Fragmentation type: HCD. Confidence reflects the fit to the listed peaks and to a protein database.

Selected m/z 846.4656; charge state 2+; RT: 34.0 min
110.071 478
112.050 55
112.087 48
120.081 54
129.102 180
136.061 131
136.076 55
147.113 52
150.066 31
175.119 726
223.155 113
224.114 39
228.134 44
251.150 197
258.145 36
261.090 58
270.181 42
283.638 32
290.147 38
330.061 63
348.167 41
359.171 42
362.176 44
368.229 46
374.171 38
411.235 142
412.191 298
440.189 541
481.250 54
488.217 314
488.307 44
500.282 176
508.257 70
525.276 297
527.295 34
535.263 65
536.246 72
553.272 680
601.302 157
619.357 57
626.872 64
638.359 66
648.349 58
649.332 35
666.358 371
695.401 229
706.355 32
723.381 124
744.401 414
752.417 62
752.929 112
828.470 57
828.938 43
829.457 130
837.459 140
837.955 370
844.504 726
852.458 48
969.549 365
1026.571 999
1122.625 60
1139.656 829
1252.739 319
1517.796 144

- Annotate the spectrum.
  m/z 175.119: y_1 +R
m/z 290.147: y_2 +D
m/z 500.282: y_4 +PL
m/z 744.401: y_6 +PF
m/z 969.549: y_8 +PK
m/z 1026.571: y_9 +G
m/z 1139.656: y_10 +L
m/z 1252.739: y_11 +L
m/z 626.872: y_11(2+)
m/z 695.401: y_12(2+) +H
m/z 752.417: y_13(2+) +N
m/z 440.189: b_4
m/z 553.272: b_5 +L
m/z 666.358: b_6 +L
m/z 723.381: b_7 +G
m/z 1517.796: b_14
m/z 1122.625: y_10-17
m/z 535.263: b_5-18
m/z 536.246: b_5-17
m/z 648.349: b_6-18
m/z 649.332: b_6-17
m/z 706.355: b_7-17
m/z 412.191: a_4
m/z 525.276: a_5
m/z 638.359: a_6
m/z 837.459: precursor-18(2+)
m/z 837.955: precursor-17(2+)
m/z 223.155: int. HL-28
m/z 251.150: int. HL
m/z 110.071: imm. H
m/z 112.087: imm. R-17
m/z 120.081: imm. F

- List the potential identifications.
  1. TSNHLLGPKPFPLDR (99%)

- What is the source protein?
  Origin recognition complex subunit 5 (ORC5, O43913), residues 347 to 361.

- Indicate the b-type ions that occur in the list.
  b4, b5, b6, b7 and b14.